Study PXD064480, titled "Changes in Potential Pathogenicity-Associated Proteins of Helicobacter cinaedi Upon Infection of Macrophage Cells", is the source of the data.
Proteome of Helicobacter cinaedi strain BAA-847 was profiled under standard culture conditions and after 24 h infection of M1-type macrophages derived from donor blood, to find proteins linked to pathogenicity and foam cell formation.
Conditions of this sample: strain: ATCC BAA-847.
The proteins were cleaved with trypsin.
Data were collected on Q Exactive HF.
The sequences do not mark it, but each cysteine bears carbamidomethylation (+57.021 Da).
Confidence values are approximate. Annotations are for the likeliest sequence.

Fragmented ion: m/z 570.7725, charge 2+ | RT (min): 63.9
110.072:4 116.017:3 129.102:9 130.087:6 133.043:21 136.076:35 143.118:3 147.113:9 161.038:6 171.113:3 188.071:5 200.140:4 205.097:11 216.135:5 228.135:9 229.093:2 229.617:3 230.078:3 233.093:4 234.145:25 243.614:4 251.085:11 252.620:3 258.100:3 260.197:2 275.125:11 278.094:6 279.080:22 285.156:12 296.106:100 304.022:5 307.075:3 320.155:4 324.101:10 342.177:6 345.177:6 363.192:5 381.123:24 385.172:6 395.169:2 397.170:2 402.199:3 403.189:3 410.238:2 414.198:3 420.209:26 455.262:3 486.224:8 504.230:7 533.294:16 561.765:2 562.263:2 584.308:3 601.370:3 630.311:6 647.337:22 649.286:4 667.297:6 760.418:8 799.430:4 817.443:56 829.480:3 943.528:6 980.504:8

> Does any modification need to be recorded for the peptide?
None.

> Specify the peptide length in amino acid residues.
10 residues in total.

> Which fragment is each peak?
129.10  y1-H2O
130.09  y1-NH3
133.04  a1
136.08  imm(Y)
143.12  GL-CO internal
147.11  y1
171.11  GL internal
200.14  LN-CO internal
216.14  y2-H2O
228.14  LN internal
234.15  y2
285.16  GLN internal
296.11  a2
324.10  b2
345.18  y3-H2O
381.12  b3
402.20  y4-H2O
414.20  NLGE internal
420.21  y4
533.29  y5
561.77  parent-H2O++
562.26  parent-NH3++
630.31  y6-NH3
647.34  y6
760.42  y7
799.43  y8-H2O
817.44  y8
980.50  y9

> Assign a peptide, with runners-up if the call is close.
1. CYGLNLGESK	0.99

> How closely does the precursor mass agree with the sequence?
Calculated m/z: 570.7713; error: +2.0 ppm.

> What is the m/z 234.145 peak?
Peak m/z 234.145 -> y2: the last 2 residues (SK), charge 1+.

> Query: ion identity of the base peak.
Identity of m/z 296.106: a2 - the first 2 residues (CY), charge 1+, minus CO.

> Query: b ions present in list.
b2 and b3.